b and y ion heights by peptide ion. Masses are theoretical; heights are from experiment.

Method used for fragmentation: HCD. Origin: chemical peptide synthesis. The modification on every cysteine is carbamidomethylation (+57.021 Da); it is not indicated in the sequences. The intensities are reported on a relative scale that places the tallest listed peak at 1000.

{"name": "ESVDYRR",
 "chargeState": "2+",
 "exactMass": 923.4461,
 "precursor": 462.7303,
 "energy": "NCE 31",
 "mzs": [175.1190, 217.0819, 305.1588, 316.1503, 354.6930, 398.2090, 431.1772, 494.2834, 609.3104, 795.4108],
 "intensities": [1000, 178, 138, 39, 225, 946, 94, 238, 178, 52],
 "label": ["y1", "b2", "y4++", "b3", "y5++", "y6++", "b4", "y3", "y4", "y6"]}

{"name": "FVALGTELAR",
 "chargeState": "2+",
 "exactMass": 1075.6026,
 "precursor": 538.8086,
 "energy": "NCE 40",
 "mzs": [175.1190, 246.1561, 247.1441, 318.1812, 359.2401, 488.2827, 488.2867, 589.3304, 589.3344, 646.3519, 759.4359, 830.4730, 831.4611, 929.5414],
 "intensities": [526, 42, 685, 274, 129, 61, 61, 99, 99, 699, 340, 1000, 353, 54],
 "label": ["y1", "y2", "b2", "b3", "y3", "y4", "b5", "y5", "b6", "y6", "y7", "y8", "b8", "y9"]}

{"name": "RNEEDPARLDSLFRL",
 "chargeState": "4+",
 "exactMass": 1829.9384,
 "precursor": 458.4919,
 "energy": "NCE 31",
 "mzs": [132.1019, 265.1219, 271.1513, 288.2030, 322.6353, 396.5680, 400.1939, 435.2714, 510.3035, 529.2365, 545.8220, 548.3555, 594.3484, 598.7864, 635.3875, 642.3024, 644.2634, 651.8619, 750.4145],
 "intensities": [86, 16, 132, 26, 48, 180, 340, 274, 23, 191, 167, 48, 1000, 112, 72, 118, 191, 129, 19],
 "label": ["y1", "b4++", "b2", "y2", "b5++", "y10+++", "b3", "y3", "y8++", "b4", "y9++", "y4", "y10++", "b10++", "y5", "b11++", "b5", "y11++", "y6"]}

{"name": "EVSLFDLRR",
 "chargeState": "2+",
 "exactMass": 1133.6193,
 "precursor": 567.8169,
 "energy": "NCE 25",
 "mzs": [175.1190, 229.1183, 280.1692, 316.1503, 331.2201, 353.7034, 410.2454, 429.2344, 444.3041, 453.7614, 503.2956, 576.3028, 691.3297, 706.3995, 819.4835, 906.5156, 960.5149],
 "intensities": [532, 156, 23, 125, 21, 46, 82, 59, 678, 407, 1000, 50, 224, 123, 31, 88, 275],
 "label": ["y1", "b2", "y4++", "b3", "y2", "y5++", "y6++", "b4", "y3", "y7++", "y8++", "b5", "b6", "y5", "y6", "y7", "b8"]}

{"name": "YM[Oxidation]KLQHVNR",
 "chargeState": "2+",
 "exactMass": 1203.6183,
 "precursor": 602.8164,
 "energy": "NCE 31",
 "mzs": [175.1190, 311.1060, 447.7670, 521.2847, 525.2892, 653.3478, 766.4318, 894.5268],
 "intensities": [364, 229, 266, 304, 444, 754, 741, 1000],
 "label": ["y1", "b2", "y7++", "y8++", "y4", "y5", "y6", "y7"]}

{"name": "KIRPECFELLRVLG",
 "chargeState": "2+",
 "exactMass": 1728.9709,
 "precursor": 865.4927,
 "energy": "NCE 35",
 "mzs": [189.1234, 242.1863, 398.2874, 444.2929, 466.2446, 530.7659, 587.3079, 624.3828, 643.8499, 666.8527, 670.4610, 721.9005, 744.9032, 771.4347, 784.4134, 799.5036, 801.4453, 827.9767, 946.5720, 1060.5244, 1106.6027, 1173.6085, 1235.6453, 1286.6925, 1332.6980],
 "intensities": [151, 114, 1000, 131, 127, 401, 489, 291, 138, 54, 454, 914, 274, 229, 55, 98, 417, 223, 125, 455, 339, 252, 93, 131, 989],
 "label": ["y2", "b2", "b3", "y4", "b7++", "b8++", "b9++", "b5", "b10++", "y11++", "y6", "b11++", "y12++", "b12++", "b6", "y7", "y13++", "b13++", "y8", "b8", "y9", "b9", "y10", "b10", "y11"]}

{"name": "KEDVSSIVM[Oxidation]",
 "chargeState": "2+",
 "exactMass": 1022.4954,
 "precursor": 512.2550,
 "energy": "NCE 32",
 "mzs": [166.0532, 258.1448, 265.1216, 373.1718, 378.2057, 465.2378, 472.2402, 552.2698, 559.2722, 646.3043, 759.3883, 858.4567],
 "intensities": [1000, 28, 421, 47, 8, 7, 86, 5, 39, 135, 330, 170],
 "label": ["y1", "b2", "y2", "b3", "y3", "y4", "b4", "y5", "b5", "b6", "b7", "b8"]}

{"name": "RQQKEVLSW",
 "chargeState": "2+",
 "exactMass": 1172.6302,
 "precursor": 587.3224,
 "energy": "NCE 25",
 "mzs": [205.0972, 285.1670, 292.1292, 335.6852, 385.2194, 405.2133, 413.2256, 441.7614, 485.2774, 504.2816, 541.3205, 633.3243, 670.3631, 761.4192, 769.4315, 882.5156, 969.5476, 1017.5364],
 "intensities": [325, 36, 987, 44, 114, 159, 151, 493, 686, 30, 119, 21, 196, 27, 458, 1000, 141, 19],
 "label": ["y1", "b2", "y2", "b5++", "b6++", "y3", "b3", "b7++", "b8++", "y4", "b4", "y5", "b5", "y6", "b6", "b7", "b8", "y8"]}

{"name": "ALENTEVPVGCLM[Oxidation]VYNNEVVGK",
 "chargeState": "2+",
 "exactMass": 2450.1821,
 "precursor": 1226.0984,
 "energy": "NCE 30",
 "mzs": [185.1284, 204.1343, 303.2027, 314.1711, 402.2711, 428.2140, 529.2617, 645.3566, 658.3043, 757.3727, 759.3995, 847.9156, 922.4629, 953.4938, 1021.5313, 1498.7029, 1694.8241],
 "intensities": [263, 494, 469, 214, 167, 221, 412, 97, 679, 509, 305, 216, 619, 112, 135, 244, 1000],
 "label": ["b2", "y2", "y3", "b3", "y4", "b4", "b5", "y6", "b6", "b7", "y7", "y15++", "y8", "b9", "y9", "y13", "y15"]}

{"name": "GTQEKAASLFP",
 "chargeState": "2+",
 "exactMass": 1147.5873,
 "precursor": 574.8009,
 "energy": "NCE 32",
 "mzs": [116.0706, 159.0764, 263.1390, 287.1350, 544.2725, 615.3097, 686.3468, 773.3788, 886.4629, 1033.5312],
 "intensities": [1000, 53, 207, 14, 28, 57, 63, 100, 239, 108],
 "label": ["y1", "b2", "y2", "b3", "b5", "b6", "b7", "b8", "b9", "b10"]}